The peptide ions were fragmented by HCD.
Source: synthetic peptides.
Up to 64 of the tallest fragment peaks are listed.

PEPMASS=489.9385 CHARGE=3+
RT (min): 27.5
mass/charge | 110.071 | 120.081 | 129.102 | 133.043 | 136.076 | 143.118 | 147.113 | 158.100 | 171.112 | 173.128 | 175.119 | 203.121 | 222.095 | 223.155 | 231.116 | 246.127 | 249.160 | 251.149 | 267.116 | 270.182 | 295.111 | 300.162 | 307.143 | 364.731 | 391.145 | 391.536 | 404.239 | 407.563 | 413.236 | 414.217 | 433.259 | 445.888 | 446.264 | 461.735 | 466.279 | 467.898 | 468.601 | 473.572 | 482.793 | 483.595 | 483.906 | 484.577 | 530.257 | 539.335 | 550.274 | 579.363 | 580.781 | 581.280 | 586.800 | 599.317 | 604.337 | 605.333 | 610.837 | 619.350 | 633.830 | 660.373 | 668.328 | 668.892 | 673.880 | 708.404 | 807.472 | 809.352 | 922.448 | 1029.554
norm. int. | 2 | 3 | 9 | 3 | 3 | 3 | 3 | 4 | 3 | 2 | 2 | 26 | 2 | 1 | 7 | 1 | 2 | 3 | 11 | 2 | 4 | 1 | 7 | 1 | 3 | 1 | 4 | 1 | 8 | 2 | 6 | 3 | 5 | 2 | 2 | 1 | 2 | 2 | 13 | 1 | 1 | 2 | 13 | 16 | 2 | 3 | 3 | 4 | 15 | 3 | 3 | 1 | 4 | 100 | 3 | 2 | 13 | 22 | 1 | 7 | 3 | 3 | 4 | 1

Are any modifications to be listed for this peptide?
Yes - carbamidomethylation on C3.

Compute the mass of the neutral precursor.
Take the m/z, subtract 1.00728, multiply what remains by 3, and you get 1466.794 Da.

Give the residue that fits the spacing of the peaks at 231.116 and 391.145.
For a gap of 160.029, the match is cysteine (C) with carbamidomethylation, with residue mass 160.031.

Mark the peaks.
110.071 imm. H, 133.043 imm. C(cam), 175.119 y1, 203.121 a2, 223.155 int(HL-28), 231.116 b2, 251.149 int(HL), 364.731 y6^2, 391.145 b3, 413.236 y10^3, 433.259 y7^2, 482.793 y8^2, 539.335 y9^2, 610.837 y10-17^2, 619.350 y10^2, 660.373 y11-17^2

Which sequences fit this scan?
MVC[+57.0215]IVHLQRGVR 0.99